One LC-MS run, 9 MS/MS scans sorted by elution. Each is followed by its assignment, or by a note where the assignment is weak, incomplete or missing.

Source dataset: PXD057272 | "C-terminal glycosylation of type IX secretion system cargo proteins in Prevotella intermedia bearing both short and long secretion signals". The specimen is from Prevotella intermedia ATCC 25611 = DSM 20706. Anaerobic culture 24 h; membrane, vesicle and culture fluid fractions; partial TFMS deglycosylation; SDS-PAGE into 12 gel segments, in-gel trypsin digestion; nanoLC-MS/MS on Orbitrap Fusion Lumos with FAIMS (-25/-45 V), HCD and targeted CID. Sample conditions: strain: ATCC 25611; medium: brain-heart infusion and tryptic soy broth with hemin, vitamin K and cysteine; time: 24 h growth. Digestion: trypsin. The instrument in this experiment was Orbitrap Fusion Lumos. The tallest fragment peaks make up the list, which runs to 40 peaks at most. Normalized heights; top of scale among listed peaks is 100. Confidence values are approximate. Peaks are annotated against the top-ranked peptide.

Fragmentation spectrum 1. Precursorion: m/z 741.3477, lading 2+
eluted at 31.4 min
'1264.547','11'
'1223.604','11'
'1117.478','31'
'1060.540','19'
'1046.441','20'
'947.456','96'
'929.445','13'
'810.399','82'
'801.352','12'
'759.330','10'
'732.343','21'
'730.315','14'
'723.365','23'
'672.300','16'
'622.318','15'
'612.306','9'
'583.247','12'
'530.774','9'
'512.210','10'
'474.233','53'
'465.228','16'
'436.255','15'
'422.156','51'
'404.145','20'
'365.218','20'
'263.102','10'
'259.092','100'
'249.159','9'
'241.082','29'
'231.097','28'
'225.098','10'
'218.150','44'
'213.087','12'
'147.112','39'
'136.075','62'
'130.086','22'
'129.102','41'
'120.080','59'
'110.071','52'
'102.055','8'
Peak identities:
  147.11 y1 +K
  218.15 y2 +A
  365.22 y3 +F
  436.26 y4 +A
  622.32 y6 +GE
  723.37 y7 +T
  810.40 y8 +S
  947.46 y9 +H
  474.23 y9²⁺
  1060.54 y10 +I
  530.77 y10²⁺
  1223.60 y11 +Y
  612.31 y11²⁺
  259.09 b2 +[+42.0106]-SE
  422.16 b3 +Y
  672.30 b5 +IH
  759.33 b6 +S
  1046.44 b9 +TGE
  1117.48 b10 +A
  1264.55 b11 +F
  129.10 y1-H2O
  130.09 y1-NH3
  929.45 y9-H2O
  465.23 y9-H2O²⁺
  241.08 b2-H2O
  404.15 b3-H2O
  102.06 a1
  231.10 a2
  732.34 p-H2O²⁺
  225.10 int HS
  110.07 imm. H
  120.08 imm. F
  136.08 imm. Y
Sequences that fit:
- [+42.0106]-SEYIHSTGEAFAK, probability 80%

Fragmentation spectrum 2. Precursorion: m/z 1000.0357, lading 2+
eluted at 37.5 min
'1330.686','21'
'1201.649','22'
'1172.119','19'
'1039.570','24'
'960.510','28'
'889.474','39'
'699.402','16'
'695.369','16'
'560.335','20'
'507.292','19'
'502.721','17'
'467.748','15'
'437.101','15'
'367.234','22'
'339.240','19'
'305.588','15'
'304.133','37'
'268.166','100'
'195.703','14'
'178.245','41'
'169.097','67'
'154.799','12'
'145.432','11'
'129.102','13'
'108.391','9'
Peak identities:
  560.34 y5
  889.47 y9
  960.51 y10 +A
  1201.65 y12 +QI
  169.10 b2 +PA
  268.17 b3 +V
  367.23 b4 +V
  129.10 y1-H2O
  507.29 b6-CH4SO
  339.24 a4
  304.13 int VGM[+15.9949]
Sequences that fit:
- PAVVGM[+15.9949]VQQIAGSNATQIAK, probability 90%
PTMs: oxidation on M6
Formula: C85H147N25O28S
Mass error: +0.0 ppm

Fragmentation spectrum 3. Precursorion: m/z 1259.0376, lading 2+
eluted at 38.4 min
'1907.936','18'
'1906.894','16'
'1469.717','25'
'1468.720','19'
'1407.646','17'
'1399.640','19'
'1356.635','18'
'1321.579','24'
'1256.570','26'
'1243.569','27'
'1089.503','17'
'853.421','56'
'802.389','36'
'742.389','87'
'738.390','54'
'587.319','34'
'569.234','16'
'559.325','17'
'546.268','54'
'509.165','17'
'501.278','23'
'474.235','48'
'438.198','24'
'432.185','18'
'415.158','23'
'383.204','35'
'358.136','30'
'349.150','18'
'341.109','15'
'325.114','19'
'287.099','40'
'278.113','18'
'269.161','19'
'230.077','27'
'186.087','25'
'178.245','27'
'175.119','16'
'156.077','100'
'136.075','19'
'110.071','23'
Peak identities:
  156.08 y1 +H
  269.16 y2 +I
  383.20 y3 +N
  546.27 y4 +Y
  742.39 y6 +PV
  1243.57 y11
  230.08 b2 +ND
  287.10 b3 +G
  358.14 b4 +A
  415.16 b5 +G
  853.42 y7-NH3
  341.11 b4-NH3
  186.09 int GQ
  278.11 int YN
  349.15 int GQY
  474.24 int PVYN
  587.32 int PVYNI
  110.07 imm. H
  136.08 imm. Y
Sequences that fit:
- NDGAGQYGYNAYSNGDQPVYNIH, probability 90%
PTMs: none
Formula: C109H149N31O39
Mass error: -0.9 ppm
Peptide ends: one end was not made by the enzyme

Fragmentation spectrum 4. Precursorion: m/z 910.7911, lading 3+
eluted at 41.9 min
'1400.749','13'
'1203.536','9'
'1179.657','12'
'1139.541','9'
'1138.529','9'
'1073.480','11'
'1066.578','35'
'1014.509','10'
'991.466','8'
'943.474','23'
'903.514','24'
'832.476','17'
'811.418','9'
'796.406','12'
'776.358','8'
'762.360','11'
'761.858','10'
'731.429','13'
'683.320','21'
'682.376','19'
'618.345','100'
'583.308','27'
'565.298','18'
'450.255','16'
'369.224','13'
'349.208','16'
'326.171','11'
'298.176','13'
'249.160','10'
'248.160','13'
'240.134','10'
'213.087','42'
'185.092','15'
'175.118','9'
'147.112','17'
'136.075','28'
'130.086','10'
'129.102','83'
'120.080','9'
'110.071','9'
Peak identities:
  147.11 y1 +K
  248.16 y2 +T
  349.21 y3 +T
  450.26 y4 +T
  618.35 y6 +PA
  731.43 y7 +L
  832.48 y8 +T
  903.51 y9 +A
  1066.58 y10 +Y
  1179.66 y11 +I
  776.36 b13²⁺
  129.10 y1-H2O
  130.09 y1-NH3
  943.47 y17-NH3²⁺
  991.47 b17-H2O²⁺
  136.08 imm. Y
Sequences that fit:
- [+43.0058]-EGLKEVEMDEKGYIYATLPATTTK, probability 20%
- EGLK[+43.0058]EVEMDEKGYIYATLPATTTK, probability 5%

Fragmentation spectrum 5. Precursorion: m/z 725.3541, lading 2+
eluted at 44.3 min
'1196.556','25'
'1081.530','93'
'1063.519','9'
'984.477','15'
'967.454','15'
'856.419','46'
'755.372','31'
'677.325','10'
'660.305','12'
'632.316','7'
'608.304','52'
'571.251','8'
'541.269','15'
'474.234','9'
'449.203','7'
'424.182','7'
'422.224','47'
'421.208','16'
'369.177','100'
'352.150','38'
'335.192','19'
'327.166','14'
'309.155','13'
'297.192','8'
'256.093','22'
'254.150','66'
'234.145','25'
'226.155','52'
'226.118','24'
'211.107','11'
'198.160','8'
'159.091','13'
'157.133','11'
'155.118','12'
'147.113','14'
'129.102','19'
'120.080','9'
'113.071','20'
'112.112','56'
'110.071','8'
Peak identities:
  147.11 y1 +K
  234.15 y2 +S
  335.19 y3 +T
  422.22 y4 +S
  608.30 y5 +W
  755.37 y6 +F
  856.42 y7 +T
  984.48 y8 +Q
  1081.53 y9 +P
  541.27 y9²⁺
  1196.56 y10 +D
  254.15 b2 +[+26.0157]-IN
  369.18 b3 +D
  129.10 y1-H2O
  967.45 y8-NH3
  1063.52 y9-H2O
  352.15 b3-NH3
  449.20 b4-NH3
  677.33 b6-H2O
  112.11 a1
  226.16 a2
  226.12 int PQ
  309.16 int PQT-H2O
  327.17 int PQT
  474.23 int PQTF
  120.08 imm. F
  159.09 imm. W
Sequences that fit:
- [+26.0157]-INDPQTFWSTSK, probability 80%

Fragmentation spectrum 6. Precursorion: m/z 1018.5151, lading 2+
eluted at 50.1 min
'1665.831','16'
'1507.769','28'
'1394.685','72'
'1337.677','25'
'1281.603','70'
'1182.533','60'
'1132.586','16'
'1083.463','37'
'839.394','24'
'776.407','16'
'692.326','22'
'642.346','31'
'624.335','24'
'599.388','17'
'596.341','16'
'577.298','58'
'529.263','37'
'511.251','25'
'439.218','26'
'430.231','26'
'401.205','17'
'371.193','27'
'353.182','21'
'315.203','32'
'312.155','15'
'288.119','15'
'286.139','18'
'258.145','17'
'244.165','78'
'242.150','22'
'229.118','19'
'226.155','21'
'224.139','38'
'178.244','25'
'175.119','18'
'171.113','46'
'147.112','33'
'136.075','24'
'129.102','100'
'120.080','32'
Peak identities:
  147.11 y1 +K
  244.17 y2 +P
  315.20 y3 +A
  430.23 y4 +D
  577.30 y5 +F
  692.33 y6 +D
  839.39 y7 +F
  1083.46 y9 +ED
  1182.53 y10 +V
  1281.60 y11 +V
  1394.69 y12 +I
  1507.77 y13 +I
  1665.83 y15 +SA
  242.15 b2 +[+42.0106]-AK
  371.19 b3 +E
  529.26 b5 +SA
  642.35 b6 +I
  129.10 y1-H2O
  226.16 y2-H2O
  224.14 b2-H2O
  353.18 b3-H2O
  511.25 b5-H2O
  624.34 b6-H2O
  229.12 int VE
  258.15 int KE
  288.12 int ESA
  401.21 int ESAI
  120.08 imm. F
Sequences that fit:
- [+42.0106]-AKESAIIVVEDFDFDAPK, probability 60%
- AK[+42.0106]ESAIIVVEDFDFDAPK, probability 25%
From protein: Large ribosomal subunit protein uL4 (rplD, A0A0S3UJA6)

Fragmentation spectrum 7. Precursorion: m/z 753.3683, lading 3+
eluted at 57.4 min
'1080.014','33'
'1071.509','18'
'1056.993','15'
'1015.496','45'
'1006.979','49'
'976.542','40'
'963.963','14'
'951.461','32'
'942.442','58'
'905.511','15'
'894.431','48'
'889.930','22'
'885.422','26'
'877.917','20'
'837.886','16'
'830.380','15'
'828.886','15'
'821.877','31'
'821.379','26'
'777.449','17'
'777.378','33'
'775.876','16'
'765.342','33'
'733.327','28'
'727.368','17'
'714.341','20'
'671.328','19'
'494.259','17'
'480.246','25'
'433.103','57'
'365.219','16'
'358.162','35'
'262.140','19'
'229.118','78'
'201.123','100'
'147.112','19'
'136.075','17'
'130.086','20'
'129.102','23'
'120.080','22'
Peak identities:
  147.11 y1 +K
  262.14 y2 +D
  480.25 y4 +FA
  777.38 y7 +PAE
  837.89 y14²⁺
  894.43 y15²⁺ +I
  1015.50 y17²⁺ +EI
  1080.01 y18²⁺ +E
  229.12 b2 +VE
  358.16 b3 +E
  129.10 y1-H2O
  130.09 y1-NH3
  828.89 y14-H2O²⁺
  885.42 y15-H2O²⁺
  1006.98 y17-NH3²⁺
  1071.51 y18-NH3²⁺
  201.12 a2
  120.08 imm. F
  136.08 imm. Y
Sequences that fit:
- VEEIIENVIYQIPAEFADK with a calcium ion in place of two protons (+37.947 Da) (unlocalised), probability 90%
From protein: Cell division protein FtsA (ftsA, A0A2A6EGI0)

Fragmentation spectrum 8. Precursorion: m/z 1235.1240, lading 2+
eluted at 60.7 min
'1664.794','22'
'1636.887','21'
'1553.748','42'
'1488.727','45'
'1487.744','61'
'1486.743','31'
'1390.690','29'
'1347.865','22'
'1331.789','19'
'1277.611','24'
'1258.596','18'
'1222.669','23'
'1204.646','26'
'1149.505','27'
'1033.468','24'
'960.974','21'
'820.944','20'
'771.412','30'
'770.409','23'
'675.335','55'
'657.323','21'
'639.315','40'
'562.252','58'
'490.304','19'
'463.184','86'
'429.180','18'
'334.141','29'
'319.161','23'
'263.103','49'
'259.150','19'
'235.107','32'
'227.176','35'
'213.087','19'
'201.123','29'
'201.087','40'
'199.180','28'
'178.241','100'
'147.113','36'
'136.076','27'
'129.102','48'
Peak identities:
  147.11 y1 +K
  319.16 y3 +GD
  1033.47 y10
  263.10 b2 +DF
  334.14 b3 +A
  463.18 b4 +E
  562.25 b5 +V
  675.34 b6 +L
  129.10 y1-H2O
  1258.60 y12-H2O
  657.32 b6-H2O
  770.41 b7-H2O
  235.11 a2
  136.08 imm. Y
  771.41 b7-H2O M+1
Sequences that fit:
- DFAEVLLQYLKDNGGVC[+57.0215]NLGDK selected as M+1, probability 80%
- DFAEVLLQYLKDN[+0.9840]GGVC[+57.0215]NLGDK, probability 5%

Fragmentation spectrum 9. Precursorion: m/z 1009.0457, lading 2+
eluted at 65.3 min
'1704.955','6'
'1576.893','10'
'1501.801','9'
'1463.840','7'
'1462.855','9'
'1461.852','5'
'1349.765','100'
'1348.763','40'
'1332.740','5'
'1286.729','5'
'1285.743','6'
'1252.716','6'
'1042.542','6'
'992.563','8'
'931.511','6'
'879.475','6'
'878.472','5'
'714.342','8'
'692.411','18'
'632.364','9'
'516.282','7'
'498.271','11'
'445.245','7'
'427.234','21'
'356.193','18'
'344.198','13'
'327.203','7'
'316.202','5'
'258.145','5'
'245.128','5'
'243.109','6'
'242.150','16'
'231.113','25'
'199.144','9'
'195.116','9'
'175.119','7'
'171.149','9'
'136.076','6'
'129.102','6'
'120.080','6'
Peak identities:
  632.36 y5
  931.51 y8 +ALD
  1285.74 y11 +LLQ
  1501.80 y13 +SE
  231.11 b2 +[+26.0157]-FG
  344.20 b3 +L
  445.25 b4 +T
  516.28 b5 +A
  129.10 y1-H2O
  258.15 y2-H2O
  1042.54 y9-NH3
  427.23 b4-H2O
  498.27 b5-H2O
  714.34 b7-H2O
  316.20 a3
  120.08 imm. F
Sequences that fit:
- [+26.0157]-FGLTASELLQALDKLDEK, probability 35%